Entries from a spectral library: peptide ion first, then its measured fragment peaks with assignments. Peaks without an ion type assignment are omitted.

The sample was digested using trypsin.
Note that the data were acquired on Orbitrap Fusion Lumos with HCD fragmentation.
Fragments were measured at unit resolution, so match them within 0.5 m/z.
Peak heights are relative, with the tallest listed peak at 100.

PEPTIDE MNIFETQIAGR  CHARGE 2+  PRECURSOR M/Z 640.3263
175.1 | 5 (y1); 215.1 | 3 (y2-NH3); 218.1 | 4 (a2); 228.1 | 4 (b2-H2O); 229.1 | 10 (b2-NH3);
232.2 | 8 (y2); 246.1 | 77 (b2); 303.2 | 10 (y3); 314.1 | 10 (y6-H2O++); 331.2 | 5 (a3);
342.1 | 3 (b3-NH3); 359.2 | 21 (b3); 360.3 | 3 (b3 isotope); 416.3 | 8 (y4); 461.3 | 8 (y8++);
544.4 | 7 (y5); 635.3 | 3 (b5); 645.4 | 42 (y6); 646.4 | 11 (y6 isotope); 756.5 | 9 (y7-H2O);
774.4 | 58 (y7); 775.4 | 23 (y7 isotope); 903.4 | 4 (y8-H2O); 904.5 | 4 (y8-NH3); 921.5 | 100 (y8);
922.5 | 51 (y8 isotope); 1034.6 | 46 (y9); 1035.6 | 19 (y9 isotope); 1148.6 | 12 (y10); 1149.6 | 6 (y10 isotope)
Match confidence: 99%

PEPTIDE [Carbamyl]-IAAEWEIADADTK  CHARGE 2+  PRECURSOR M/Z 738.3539
157.1 | 39 (b1); 159.0 | 10 (immonium W); 228.1 | 84 (b2); 248.2 | 22 (y2); 299.2 | 64 (b3);
363.1 | 15 (y3); 367.2 | 7 (y7++); 428.2 | 39 (b4); 434.2 | 30 (y4); 549.3 | 32 (y5);
550.3 | 11 (y5 isotope); 602.3 | 8 (y6-H2O); 614.3 | 15 (b5); 620.3 | 53 (y6); 621.3 | 22 (y6 isotope);
716.4 | 9 (y7-NH3); 729.5 | 11 (precursor-H2O++); 733.5 | 66 (y7); 734.5 | 16 (y7 isotope); 844.5 | 16 (y8-H2O);
862.5 | 52 (y8); 863.6 | 23 (y8 isotope); 1030.5 | 8 (y9-H2O); 1048.5 | 100 (y9); 1049.5 | 42 (y9 isotope);
1159.5 | 13 (y10-H2O); 1177.6 | 34 (y10); 1178.5 | 21 (y10 isotope); 1248.6 | 25 (y11); 1249.6 | 14 (y11 isotope);
1319.6 | 31 (y12); 1320.6 | 18 (y12 isotope)
Match confidence: 90%

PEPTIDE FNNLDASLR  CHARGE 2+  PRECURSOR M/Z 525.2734
175.1 | 16 (y1); 234.2 | 7 (a2); 244.2 | 4 (b2-H2O); 245.1 | 19 (b2-NH3); 262.1 | 43 (b2);
271.2 | 3 (y2-NH3); 288.2 | 5 (y2); 359.2 | 13 (b3-NH3); 360.2 | 4 (b3-NH3 isotope); 375.3 | 18 (y3);
376.2 | 22 (b3); 446.3 | 52 (y4); 447.3 | 14 (y4 isotope); 472.3 | 3 (b4-NH3); 489.2 | 4 (b4);
516.5 | 43 (precursor-H2O++); 543.3 | 6 (y5-H2O); 561.3 | 100 (y5); 562.4 | 25 (y5 isotope); 586.4 | 8 (b5-H2O);
674.4 | 39 (y6); 771.4 | 17 (y7-NH3); 772.4 | 6 (y7-NH3 isotope); 788.5 | 90 (y7); 789.5 | 41 (y7 isotope);
885.5 | 20 (y8-NH3); 886.5 | 8 (y8-NH3 isotope); 902.6 | 31 (y8); 903.5 | 13 (y8 isotope)
Match confidence: 99%

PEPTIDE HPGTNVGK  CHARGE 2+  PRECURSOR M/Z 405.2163
186.1 | 11 (y2-H2O); 204.2 | 30 (y2); 235.2 | 48 (b2); 274.2 | 13 (b3-H2O); 292.1 | 5 (b3);
303.3 | 9 (y3); 336.9 | 34 (y7++); 375.2 | 4 (b4-H2O); 396.4 | 48 (precursor-H2O++); 417.3 | 7 (y4);
489.3 | 25 (b5-H2O); 490.3 | 11 (b5-H2O isotope); 507.3 | 30 (b5); 508.2 | 10 (b5 isotope); 518.3 | 7 (y5);
519.3 | 3 (y5 isotope); 575.4 | 33 (y6); 576.3 | 12 (y6 isotope); 578.3 | 10 (a6); 588.4 | 9 (b6-H2O);
606.3 | 5 (b6); 645.4 | 15 (b7-H2O); 654.4 | 8 (y7-H2O); 655.4 | 10 (y7-NH3); 663.4 | 11 (b7);
664.4 | 6 (b7 isotope); 672.4 | 100 (y7); 673.4 | 42 (y7 isotope)
Match confidence: 99%